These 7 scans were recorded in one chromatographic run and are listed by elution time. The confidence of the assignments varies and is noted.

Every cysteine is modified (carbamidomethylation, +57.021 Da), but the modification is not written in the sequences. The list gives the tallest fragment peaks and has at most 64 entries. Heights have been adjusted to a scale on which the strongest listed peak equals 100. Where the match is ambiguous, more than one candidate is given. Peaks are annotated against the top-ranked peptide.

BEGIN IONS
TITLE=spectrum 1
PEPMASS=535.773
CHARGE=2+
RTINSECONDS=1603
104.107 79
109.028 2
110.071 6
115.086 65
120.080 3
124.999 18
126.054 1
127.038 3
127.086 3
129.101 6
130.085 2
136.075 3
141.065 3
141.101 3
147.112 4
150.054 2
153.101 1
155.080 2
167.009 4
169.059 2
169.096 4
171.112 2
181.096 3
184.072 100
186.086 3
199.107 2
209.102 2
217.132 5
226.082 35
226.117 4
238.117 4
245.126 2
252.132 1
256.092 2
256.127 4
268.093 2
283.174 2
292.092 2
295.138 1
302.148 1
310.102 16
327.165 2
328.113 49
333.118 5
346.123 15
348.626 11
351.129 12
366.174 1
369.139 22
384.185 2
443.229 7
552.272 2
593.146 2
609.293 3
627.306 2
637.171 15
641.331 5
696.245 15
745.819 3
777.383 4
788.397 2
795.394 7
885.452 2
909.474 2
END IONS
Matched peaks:
110.07  immonium H
120.08  immonium F
129.10  y1-H2O
130.09  y1-NH3
147.11  y1
169.06  b2-NH3
186.09  b2
443.23  y9++
641.33  y7
788.40  y8
885.45  y9
Proposed peptide: ANPFGAASHAK (prob. 0.70)
Precursor neutral mass: 1069.531 Da

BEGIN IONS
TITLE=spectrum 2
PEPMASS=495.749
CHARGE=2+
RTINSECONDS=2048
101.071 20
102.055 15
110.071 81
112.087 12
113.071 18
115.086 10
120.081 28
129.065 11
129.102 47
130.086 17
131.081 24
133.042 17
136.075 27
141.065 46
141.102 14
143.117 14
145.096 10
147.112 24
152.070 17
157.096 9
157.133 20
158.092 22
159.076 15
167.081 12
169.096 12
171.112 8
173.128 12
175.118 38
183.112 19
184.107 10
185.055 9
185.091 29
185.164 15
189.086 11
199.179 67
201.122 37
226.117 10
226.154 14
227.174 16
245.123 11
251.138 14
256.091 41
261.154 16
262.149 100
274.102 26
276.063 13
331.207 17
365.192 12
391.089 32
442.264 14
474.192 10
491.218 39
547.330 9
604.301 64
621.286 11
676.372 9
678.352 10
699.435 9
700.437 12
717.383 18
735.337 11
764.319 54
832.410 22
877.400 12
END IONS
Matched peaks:
112.09  immonium R-NH3
131.08  a2
141.07  b2-H2O
158.09  y1-NH3
159.08  b2
175.12  y1
245.12  y2-NH3
256.09  b3-H2O
262.15  y2
274.10  b3
474.19  y4-NH3
491.22  y4
604.30  y5
717.38  y6
832.41  y7
Proposed peptide: GTDLLNDSR (prob. 0.95)
Mods: none
Intensity explained: 34%
Precursor neutral mass: 989.483 Da
Residues whose order the peaks leave open: G1-T2, N6-D7

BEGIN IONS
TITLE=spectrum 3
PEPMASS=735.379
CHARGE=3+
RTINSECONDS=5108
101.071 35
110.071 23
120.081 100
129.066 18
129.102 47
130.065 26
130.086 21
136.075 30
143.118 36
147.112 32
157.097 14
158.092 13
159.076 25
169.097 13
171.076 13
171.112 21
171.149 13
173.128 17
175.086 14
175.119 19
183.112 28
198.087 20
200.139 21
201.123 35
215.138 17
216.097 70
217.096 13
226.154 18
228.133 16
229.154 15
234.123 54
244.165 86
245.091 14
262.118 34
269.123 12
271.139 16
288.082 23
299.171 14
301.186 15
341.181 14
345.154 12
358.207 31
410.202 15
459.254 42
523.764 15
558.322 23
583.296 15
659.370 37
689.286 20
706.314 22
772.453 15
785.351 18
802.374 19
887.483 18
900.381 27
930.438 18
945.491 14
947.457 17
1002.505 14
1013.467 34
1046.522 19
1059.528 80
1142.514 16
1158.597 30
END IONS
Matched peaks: nothing assigned
Proposed peptide: no confident match
Precursor neutral mass: 2203.115 Da

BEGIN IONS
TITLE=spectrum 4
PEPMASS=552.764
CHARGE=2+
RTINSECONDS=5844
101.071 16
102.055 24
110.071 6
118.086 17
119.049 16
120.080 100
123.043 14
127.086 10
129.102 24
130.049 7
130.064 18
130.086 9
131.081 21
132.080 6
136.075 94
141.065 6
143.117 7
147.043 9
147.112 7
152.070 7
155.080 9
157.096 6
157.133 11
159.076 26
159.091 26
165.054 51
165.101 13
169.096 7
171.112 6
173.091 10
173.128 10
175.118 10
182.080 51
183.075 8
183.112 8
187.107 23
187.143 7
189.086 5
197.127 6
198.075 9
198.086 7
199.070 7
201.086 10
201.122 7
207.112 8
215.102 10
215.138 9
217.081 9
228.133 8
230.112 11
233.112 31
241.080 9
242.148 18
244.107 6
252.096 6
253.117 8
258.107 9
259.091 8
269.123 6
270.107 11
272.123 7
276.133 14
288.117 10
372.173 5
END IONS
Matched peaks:
102.06  immonium E
118.09  y1
131.08  a2
141.07  b2-H2O
159.08  b2
159.09  immonium W
215.10  y2-H2O
233.11  y2
270.11  b3-H2O
288.12  b3
Proposed peptide: SAEELWGVDV (prob. 0.35)
Precursor neutral mass: 1103.513 Da

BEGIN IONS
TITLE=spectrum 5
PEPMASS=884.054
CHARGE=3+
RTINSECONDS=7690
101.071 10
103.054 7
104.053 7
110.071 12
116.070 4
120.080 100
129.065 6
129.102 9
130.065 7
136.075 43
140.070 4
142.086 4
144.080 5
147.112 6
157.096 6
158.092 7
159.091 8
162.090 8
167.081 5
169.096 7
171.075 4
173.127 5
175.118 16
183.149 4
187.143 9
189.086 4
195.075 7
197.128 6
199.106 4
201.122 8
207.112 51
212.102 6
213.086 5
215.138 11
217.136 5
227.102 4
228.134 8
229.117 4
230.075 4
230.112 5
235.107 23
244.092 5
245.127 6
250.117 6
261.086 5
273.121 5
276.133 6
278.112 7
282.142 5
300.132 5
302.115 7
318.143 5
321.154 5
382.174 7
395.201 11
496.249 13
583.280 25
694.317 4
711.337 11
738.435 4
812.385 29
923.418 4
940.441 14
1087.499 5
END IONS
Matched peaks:
101.07  immonium Q
104.05  immonium M
120.08  immonium F
136.08  immonium Y
158.09  y1-NH3
171.08  internal-ST-H2O
175.12  y1
189.09  internal-ST
207.11  a2
212.10  internal-QT-H2O
228.13  internal-LN
230.08  internal-DN
230.11  internal-QT
235.11  b2
244.09  internal-NE
250.12  internal-NY-CO
276.13  internal-FQ
278.11  internal-NY
321.15  y2-NH3
382.17  b3
395.20  y3
496.25  y4
583.28  y5
694.32  y6-NH3
711.34  y6
812.39  y7
923.42  y8-NH3
940.44  y8
Proposed peptide: SFFSTMLNYNEDNFQTQSTGYR (prob. 0.90)
Mods: none
Intensity explained: 67%
Precursor neutral mass: 2649.140 Da
Residues whose order the peaks leave open: S1-F2, S4-F14, G20-Y21

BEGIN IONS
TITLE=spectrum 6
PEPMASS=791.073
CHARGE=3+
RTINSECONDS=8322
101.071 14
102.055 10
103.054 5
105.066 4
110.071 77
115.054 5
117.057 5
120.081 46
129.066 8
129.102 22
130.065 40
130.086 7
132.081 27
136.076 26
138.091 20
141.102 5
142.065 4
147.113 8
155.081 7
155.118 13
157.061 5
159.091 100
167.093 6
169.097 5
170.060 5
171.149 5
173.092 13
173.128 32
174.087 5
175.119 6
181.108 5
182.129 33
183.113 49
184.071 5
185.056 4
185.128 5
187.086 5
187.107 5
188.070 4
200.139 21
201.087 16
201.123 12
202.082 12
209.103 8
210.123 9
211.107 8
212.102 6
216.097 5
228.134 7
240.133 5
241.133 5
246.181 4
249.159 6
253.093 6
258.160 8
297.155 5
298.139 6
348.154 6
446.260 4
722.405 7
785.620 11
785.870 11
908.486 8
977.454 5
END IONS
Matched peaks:
102.06  immonium E
120.08  immonium F
129.10  y1-H2O
130.09  y1-NH3
136.08  immonium Y
147.11  y1
159.09  immonium W
173.09  a2
201.09  b2
246.18  y2
348.15  b3
446.26  y4
722.41  y6
908.49  y7
Proposed peptide: AEFIKPNFDSSNLWYLAEVK (prob. 0.80)
Precursor neutral mass: 2370.197 Da

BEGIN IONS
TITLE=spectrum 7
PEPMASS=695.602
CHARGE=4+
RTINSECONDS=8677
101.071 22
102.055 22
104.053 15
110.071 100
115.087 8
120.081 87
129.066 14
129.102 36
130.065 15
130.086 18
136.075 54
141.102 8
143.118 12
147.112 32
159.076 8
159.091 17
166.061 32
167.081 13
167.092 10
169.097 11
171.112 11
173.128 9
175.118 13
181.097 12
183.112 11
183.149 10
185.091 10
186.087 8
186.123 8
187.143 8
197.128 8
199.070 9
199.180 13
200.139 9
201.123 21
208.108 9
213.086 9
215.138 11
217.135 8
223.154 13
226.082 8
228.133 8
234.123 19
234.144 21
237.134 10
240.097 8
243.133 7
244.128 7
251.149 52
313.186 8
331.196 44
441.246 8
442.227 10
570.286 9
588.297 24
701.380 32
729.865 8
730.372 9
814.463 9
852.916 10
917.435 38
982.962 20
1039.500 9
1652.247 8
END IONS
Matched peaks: nothing assigned
Proposed peptide: not identified
Precursor neutral mass: 2778.379 Da

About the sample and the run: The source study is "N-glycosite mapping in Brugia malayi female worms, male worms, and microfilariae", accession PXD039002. The material is from Brugia malayi. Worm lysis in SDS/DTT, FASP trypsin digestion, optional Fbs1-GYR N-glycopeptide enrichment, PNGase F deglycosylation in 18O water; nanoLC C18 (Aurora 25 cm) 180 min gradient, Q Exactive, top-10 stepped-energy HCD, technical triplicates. Recorded for this sample: material: microfilariae; time: microfilariae; treatment: PNGase F deglycosylation in 18O water; extract: total tryptic peptides (no enrichment). Protease for the digest: trypsin. How were the spectra acquired? On Q Exactive, using HCD.